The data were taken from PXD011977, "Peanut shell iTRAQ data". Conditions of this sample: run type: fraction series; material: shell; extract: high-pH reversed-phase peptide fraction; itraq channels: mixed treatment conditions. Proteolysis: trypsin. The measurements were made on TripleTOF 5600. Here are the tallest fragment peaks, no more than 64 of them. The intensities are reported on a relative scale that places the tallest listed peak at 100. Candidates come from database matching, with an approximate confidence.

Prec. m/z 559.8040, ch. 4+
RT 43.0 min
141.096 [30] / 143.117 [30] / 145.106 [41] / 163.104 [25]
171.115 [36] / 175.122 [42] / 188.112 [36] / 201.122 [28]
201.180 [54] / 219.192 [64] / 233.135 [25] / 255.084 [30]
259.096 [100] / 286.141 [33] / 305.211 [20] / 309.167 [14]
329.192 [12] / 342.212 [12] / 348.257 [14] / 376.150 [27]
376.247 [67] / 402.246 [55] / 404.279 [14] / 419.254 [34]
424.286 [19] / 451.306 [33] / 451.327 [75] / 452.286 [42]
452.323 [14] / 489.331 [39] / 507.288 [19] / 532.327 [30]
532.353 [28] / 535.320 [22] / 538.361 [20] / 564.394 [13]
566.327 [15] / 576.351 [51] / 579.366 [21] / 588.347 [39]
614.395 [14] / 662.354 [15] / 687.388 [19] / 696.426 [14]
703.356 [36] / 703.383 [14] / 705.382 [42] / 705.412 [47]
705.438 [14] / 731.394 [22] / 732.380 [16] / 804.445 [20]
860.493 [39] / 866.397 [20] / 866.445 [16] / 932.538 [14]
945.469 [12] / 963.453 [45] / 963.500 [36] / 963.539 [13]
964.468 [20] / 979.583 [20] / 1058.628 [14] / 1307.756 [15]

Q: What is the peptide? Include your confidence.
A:
1. (itraq8)-ALSEVAGIDLPYDSVGAVR (very high)

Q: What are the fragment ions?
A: y1 = 175.122; int. GID = 286.141; a1 = 348.257; int. PYD = 376.150; b1 = 376.247; y4 = 402.246; b2 = 489.331; y6 = 588.347; b4-H2O = 687.388; y7 = 703.383; b4 = 705.412; y8 = 866.445; b7 = 932.538; y9-H2O = 945.469; y9 = 963.500

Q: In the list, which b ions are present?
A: b1, b2, b4 and b7.